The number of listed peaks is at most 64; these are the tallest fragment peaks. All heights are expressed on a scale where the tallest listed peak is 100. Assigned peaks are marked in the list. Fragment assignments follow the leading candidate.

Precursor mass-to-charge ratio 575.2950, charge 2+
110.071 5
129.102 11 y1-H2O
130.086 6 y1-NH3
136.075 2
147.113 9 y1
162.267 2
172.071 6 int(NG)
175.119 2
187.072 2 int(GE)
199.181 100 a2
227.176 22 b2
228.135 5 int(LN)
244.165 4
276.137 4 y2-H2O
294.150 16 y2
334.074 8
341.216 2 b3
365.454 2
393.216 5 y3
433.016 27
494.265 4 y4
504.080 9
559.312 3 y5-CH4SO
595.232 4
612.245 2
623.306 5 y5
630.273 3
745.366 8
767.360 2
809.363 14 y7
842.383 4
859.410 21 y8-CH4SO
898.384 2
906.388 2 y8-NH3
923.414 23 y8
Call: LLNGEETVM(ox)K
ID confidence: 99%
Modified residues: oxidation on M9 | Formula: C48H84N12O18S | Precursor error: +0.6 ppm | Intensity explained: 75% | Bond coverage: 7 of 9 | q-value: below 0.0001 | From protein: Aconitate hydratase A (citB, P09339) | Location: 429-438 | Species: Bacillus subtilis | Observed mass: 1148.575 Da

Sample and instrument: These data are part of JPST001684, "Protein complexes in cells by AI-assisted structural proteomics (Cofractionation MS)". The sample derives from Bacillus subtilis subsp. subtilis str. 168. Cleavage enzyme: trypsin. MS instrument: Q Exactive.